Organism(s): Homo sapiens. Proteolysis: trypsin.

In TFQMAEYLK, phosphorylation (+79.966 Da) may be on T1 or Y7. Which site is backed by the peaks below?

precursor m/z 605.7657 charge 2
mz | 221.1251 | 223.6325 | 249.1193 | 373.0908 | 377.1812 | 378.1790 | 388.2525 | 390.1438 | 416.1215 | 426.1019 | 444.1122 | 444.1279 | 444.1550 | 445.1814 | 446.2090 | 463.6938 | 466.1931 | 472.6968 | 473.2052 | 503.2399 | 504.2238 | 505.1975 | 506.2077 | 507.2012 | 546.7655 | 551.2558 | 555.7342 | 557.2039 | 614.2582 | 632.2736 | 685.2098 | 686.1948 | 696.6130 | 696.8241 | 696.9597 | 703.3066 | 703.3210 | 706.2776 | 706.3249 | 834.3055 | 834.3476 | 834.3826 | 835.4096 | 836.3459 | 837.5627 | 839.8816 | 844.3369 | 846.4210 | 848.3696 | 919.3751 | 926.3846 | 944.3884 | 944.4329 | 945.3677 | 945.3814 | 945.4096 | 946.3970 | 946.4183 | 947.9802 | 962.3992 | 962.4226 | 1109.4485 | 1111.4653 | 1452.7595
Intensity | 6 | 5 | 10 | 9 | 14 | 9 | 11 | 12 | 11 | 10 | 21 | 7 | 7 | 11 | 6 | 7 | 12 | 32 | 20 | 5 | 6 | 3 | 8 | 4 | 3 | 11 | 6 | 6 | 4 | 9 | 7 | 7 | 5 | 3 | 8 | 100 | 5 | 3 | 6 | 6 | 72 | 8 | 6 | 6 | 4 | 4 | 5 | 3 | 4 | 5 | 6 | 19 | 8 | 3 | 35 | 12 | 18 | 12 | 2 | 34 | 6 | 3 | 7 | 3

The fragment evidence, y5 at 703.3066, y6 at 834.3476 and y7 at 962.3992, agrees with Y7 but not with T1. Answer: Y7 (TFQMAEY[+79.9663]LK).

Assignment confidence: 99%
Ions assigned: 221.13 a2, 249.12 b2, 377.18 b3, 472.70 y7-H2O++, 557.20 internal AEY[+79.9663]L, 614.26 y4-H2O, 632.27 y4, 703.31 y5, 834.35 y6, 944.39 y7-H2O, 945.38 y7-NH3, 962.40 y7